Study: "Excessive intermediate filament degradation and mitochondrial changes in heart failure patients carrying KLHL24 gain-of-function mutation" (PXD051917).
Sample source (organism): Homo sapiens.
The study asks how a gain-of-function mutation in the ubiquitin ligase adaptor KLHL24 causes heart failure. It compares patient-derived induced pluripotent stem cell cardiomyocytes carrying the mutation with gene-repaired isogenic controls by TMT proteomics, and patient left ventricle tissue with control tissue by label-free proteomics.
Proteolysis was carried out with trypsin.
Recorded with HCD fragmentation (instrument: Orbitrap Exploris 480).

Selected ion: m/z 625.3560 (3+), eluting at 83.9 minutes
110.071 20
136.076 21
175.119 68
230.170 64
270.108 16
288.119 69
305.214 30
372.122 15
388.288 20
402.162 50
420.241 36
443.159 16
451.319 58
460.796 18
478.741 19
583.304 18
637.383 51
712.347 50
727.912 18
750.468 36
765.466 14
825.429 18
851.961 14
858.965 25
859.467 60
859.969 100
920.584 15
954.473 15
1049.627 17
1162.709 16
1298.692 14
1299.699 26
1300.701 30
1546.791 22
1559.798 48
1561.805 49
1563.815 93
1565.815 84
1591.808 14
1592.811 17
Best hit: [+304.2071]-DYELEAEK[+304.2071]LR (prob. 99%)
Calculated mass: 1873.0442 Da; Measured neutral mass: 1873.046 Da; Stretches of unproven order: A6-L9
Fragment matches:
m/z 175.119: y1+
m/z 712.347: b3+
m/z 420.241: b1+
m/z 305.214: tag ion
m/z 136.076: Imm-Y
m/z 727.912: y9++
m/z 825.429: b4+
m/z 460.796: y5++
m/z 583.304: b2+
m/z 1049.627: y6+
m/z 1162.709: y7+
m/z 920.584: y5+
m/z 954.473: b5+